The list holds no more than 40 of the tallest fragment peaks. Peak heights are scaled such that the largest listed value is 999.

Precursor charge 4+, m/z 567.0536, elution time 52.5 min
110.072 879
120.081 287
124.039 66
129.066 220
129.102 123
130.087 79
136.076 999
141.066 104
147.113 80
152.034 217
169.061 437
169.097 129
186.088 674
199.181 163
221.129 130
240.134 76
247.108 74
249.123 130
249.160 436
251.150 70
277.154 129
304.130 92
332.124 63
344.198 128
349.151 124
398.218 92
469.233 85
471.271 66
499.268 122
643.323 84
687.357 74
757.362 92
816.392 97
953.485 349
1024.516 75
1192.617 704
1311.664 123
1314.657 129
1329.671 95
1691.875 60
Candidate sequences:
1) GQYLITFIHPAAPVNHEMVK - 0.90
Modifications: none; Molecular formula: C105H161N27O27S; Calculated mass: 2264.1776 Da; Mass error: +3.4 ppm; Intensity explained: 81%; Backbone bonds with an ion: 9 of 19; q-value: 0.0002; Protein match: proton-translocating NAD(P)(+) transhydrogenase (TPE_1738, S5ZNP3); Location: 85-104
Peaks accounted for: 147.113 is y1; 643.323 is y5; 757.362 is y6; 953.485 is y8; 1024.516 is y9; 1192.617 is y11; 1329.671 is y12; 186.088 is b2; 349.151 is b3; 129.102 is y1-H2O; 130.087 is y1-NH3; 1311.664 is y12-H2O; 169.061 is b2-NH3; 332.124 is b3-NH3; 169.097 is internal PA; 221.129 is internal TF-CO; 240.134 is internal PAA; 249.123 is internal TF; 249.160 is internal YL-CO; 251.150 is internal IH; 277.154 is internal YL; 398.218 is internal FIH; 499.268 is internal TFIH; 110.072 is imm(H); 120.081 is imm(F); 136.076 is imm(Y)

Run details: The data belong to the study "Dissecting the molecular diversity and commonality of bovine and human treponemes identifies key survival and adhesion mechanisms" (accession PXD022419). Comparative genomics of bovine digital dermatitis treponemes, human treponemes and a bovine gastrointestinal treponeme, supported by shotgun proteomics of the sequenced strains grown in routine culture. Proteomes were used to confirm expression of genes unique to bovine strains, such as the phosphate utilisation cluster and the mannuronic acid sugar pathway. Experimental condition: organism: Treponema pedis; material: cell pellet. Peptides were produced with trypsin as the protease. Acquisition instrument: Q Exactive.